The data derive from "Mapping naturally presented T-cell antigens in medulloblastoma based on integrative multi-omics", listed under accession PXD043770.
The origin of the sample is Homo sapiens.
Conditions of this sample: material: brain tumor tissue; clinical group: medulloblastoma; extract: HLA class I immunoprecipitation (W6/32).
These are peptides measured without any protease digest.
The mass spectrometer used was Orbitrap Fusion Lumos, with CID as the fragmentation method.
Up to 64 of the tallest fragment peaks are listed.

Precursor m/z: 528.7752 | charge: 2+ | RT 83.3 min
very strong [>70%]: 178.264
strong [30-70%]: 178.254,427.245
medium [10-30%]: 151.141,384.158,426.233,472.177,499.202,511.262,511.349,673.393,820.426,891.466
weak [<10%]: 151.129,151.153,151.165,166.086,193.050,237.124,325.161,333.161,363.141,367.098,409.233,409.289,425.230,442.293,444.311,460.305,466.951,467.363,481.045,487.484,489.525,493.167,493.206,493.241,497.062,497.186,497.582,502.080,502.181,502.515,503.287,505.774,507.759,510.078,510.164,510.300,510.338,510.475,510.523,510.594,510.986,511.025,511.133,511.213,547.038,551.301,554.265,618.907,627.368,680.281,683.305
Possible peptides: {"IIFEGIM(+15.99)AF": 0.90}
Mods: oxidation on M7 | Mass error: -0.3 ppm | Cleavages seen: 5 of 8 | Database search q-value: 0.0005 | Source protein: Uridine-cytidine kinase-like 1 (UCKL1, Q9NWZ5) | Order taken from the database: I1-F3, G5-I6
Matched peaks:
166.086: y1+
237.124: y2+
384.158: y3+
503.287: b4+
554.265: y5+
673.393: b6+
683.305: y6+
820.426: b7+
891.466: b8+